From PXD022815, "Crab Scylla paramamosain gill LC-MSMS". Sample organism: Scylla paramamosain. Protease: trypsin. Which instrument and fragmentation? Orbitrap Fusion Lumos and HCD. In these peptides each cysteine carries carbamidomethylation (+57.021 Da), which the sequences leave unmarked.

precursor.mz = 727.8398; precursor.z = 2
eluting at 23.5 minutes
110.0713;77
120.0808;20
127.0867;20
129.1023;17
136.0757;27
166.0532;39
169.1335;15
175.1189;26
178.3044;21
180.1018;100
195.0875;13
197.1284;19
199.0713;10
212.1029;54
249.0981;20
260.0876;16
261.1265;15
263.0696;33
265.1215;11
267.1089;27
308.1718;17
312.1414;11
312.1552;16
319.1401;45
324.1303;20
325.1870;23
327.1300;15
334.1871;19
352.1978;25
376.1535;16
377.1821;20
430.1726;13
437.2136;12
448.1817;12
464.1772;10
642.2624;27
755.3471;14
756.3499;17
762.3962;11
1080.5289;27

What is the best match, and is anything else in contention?
IM[Oxidation]DPNIIGHEHY
P(correct): 0.99

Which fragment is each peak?
imm H = 110.0713 | imm Y = 136.0757 | b2-CH4SO = 197.1284 | b2 = 261.1265 | IGH internal = 308.1718 | b3-CH4SO = 312.1552 | y2 = 319.1401 | GHE internal = 324.1303 | PNI internal = 325.1870 | DPN internal = 327.1300 | b3 = 376.1535 | y3-H2O = 430.1726 | IGHE internal = 437.2136 | y3 = 448.1817 | y5 = 642.2624 | y6 = 755.3471

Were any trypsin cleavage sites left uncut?
None were missed.

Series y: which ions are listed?
y2, y3, y5 and y6.